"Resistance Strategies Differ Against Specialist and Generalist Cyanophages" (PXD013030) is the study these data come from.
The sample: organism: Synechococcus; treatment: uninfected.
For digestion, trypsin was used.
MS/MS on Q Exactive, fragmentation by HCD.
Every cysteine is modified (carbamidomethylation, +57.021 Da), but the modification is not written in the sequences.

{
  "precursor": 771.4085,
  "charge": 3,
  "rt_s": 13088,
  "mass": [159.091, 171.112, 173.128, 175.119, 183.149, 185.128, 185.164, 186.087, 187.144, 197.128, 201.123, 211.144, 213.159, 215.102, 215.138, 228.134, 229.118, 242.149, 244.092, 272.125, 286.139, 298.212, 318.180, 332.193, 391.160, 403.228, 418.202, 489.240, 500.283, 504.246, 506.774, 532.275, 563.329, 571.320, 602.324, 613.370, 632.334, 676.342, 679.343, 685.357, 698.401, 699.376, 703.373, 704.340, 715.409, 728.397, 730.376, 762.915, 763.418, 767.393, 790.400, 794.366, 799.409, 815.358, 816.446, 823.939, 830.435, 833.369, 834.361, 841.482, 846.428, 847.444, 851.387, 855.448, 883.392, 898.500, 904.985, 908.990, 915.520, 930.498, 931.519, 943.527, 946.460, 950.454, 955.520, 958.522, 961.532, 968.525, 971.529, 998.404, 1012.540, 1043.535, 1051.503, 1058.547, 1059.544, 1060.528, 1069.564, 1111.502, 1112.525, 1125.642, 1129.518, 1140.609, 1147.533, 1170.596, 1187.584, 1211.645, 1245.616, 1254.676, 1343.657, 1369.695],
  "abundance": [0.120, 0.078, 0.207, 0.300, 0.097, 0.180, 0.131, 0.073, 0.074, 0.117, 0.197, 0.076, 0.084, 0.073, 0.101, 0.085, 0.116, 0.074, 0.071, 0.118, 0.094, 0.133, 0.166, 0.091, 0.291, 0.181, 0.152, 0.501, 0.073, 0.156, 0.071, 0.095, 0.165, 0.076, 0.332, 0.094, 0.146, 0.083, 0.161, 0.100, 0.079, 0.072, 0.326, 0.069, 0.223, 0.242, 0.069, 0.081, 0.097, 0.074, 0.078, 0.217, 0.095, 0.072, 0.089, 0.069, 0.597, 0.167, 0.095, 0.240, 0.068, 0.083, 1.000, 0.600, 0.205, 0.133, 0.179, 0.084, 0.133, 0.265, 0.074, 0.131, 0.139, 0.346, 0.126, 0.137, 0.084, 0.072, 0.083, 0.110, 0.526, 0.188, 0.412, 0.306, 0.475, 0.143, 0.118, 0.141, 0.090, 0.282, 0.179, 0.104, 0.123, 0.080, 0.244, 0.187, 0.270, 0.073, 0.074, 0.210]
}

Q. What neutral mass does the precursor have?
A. Subtract 1.00728 from the m/z and multiply the result by 3: 2311.204 Da.

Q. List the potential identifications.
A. RTEILDLGGGLEDIDLIANER (confidence 99%)

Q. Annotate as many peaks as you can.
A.
ion	m/z
y1	175.12
internal LGG	228.13
internal DLG	286.14
y3	418.20
y4	489.24
b4	500.28
b10(2+)	506.77
y5	602.32
b5	613.37
b13-H2O(2+)	676.34
y12(2+)	679.34
b13(2+)	685.36
y6	715.41
b6	728.40
b15-H2O(2+)	790.40
b15(2+)	799.41
y7	830.44
b7	841.48
b16-NH3(2+)	847.44
b8	898.50
y8	943.53
b9	955.52
b10	1012.54
y9	1058.55
b20-H2O(2+)	1060.53
b20(2+)	1069.56
b11	1125.64
y10	1187.58
b12	1254.68
b13	1369.70
Another precursor seems to contribute: ALLWENLATQLDR/2 at m/z 771.92, with b2 185.13, b3 298.21, y3 403.23, y5 632.33, y6 703.37, y8 930.50, y9 1059.54, b10 1140.61, y10 1245.62